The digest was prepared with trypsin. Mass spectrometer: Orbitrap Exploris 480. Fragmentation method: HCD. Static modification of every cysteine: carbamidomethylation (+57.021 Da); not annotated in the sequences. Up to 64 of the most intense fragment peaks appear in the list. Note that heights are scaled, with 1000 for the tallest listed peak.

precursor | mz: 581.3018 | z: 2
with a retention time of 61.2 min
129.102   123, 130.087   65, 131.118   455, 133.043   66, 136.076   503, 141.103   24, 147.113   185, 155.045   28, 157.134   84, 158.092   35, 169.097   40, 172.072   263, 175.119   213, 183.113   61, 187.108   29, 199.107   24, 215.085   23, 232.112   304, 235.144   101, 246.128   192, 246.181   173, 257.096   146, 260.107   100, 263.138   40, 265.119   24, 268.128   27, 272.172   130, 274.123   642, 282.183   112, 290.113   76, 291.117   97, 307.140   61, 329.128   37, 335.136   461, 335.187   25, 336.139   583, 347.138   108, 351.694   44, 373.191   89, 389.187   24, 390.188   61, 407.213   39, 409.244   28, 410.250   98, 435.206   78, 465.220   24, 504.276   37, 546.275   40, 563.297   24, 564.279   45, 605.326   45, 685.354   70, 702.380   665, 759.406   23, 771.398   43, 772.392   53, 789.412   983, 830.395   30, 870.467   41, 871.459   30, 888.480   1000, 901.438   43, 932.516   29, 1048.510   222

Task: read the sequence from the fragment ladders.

For the precursor at m/z 581.3018 in charge state 2+, the neutral mass is 1160.589 Da.

With water plus a proton (19.018) as the starting point, the y ladder from the C-terminus reads:
y1 175.119: +156.101 = R
y(n) 504.276: +329.157 = residues not identified by this step
y(n) 605.326: +101.050 = T
y(n) 702.380: +97.054 = P
y(n) 789.412: +87.032 = S
y(n) 888.480: +99.068 = V
y(n) 1048.510: +160.030 = C(+57.02)
Gap between the last y ion and the whole peptide (MH+): 113.09 = L/I

b series, read from the N-terminus, beginning at a proton (1.007):
b2 274.123: +273.116 = a mass that would fit C(+57.02) + L/I, or S + W
b3 373.191: +99.068 = V

Reading, N- to C-terminus: LCVSPT(329.157 Da)R (unresolved stretches are given as masses). Mass does not tell L from I, so L stands for either.

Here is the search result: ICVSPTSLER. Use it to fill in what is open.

SLE accounts for the 329.157 gap (calc. 329.159).
Peptide mass: 1160.586 Da (calculated).

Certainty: confident, 99%
Peak annotations: y1 at 175.12; y4 at 504.28; y5 at 605.33; y6 at 702.38; y6++ at 351.69; y7 at 789.41; y8 at 888.48; y9 at 1048.51; b2 at 274.12; b3 at 373.19; y1-NH3 at 158.09; y6-NH3 at 685.35; y7-H2O at 771.40; y7-NH3 at 772.39; y8-H2O at 870.47; y8-NH3 at 871.46; a2 at 246.13; internal VS-H2O at 169.10; internal VS at 187.11; internal PT at 199.11; internal CV-CO at 232.11; internal CV at 260.11; internal CVS-H2O at 329.13; internal CVS at 347.14; imm C(cam) at 133.04